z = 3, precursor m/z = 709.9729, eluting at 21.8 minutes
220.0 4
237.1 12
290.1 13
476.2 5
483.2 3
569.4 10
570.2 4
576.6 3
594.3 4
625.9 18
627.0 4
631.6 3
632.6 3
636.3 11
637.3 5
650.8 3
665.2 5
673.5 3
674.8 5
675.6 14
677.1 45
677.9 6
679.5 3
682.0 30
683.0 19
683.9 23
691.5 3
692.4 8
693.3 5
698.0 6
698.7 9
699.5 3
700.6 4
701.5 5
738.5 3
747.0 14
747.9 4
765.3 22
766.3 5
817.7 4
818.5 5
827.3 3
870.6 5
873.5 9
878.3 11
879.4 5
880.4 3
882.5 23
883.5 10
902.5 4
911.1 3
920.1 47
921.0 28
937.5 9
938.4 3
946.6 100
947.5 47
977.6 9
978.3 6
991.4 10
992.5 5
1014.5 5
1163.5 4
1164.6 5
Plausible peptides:
1. VHKEC[Carbamidomethyl]C[Propionamide]HGDLLEC[Carbamidomethyl]ADDR (75%)
Measured neutral mass: 2126.897 Da
Fragment assignments: b2 237.1, y2 290.1, b7²⁺ 483.2, b9²⁺ 569.4, b10²⁺ 625.9, y5 636.3, y11²⁺ 650.8, y16³⁺ 677.1, b11²⁺ 682.0, b12²⁺ 747.0, y6 765.3, y6 M+1 766.3, y14-H2O²⁺ 873.5, y7 878.3, y7 M+1 879.4, y14²⁺ 882.5, b15²⁺ 920.1, y15-H2O²⁺ 937.5, y15²⁺ 946.6, b16²⁺ 977.6, y8 991.4, y8 M+1 992.5, y10 1163.5

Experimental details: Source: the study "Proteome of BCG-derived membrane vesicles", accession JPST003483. The sample originates from Mycobacterium tuberculosis variant bovis BCG. Experimental condition: strain: BCG; material: membrane vesicles; extract: SDS-PAGE in-gel tryptic digest. Proteins were proteolysed with trypsin. Instrument for these spectra: LTQ Orbitrap Velos Pro. Fragment tolerance: 0.5 m/z.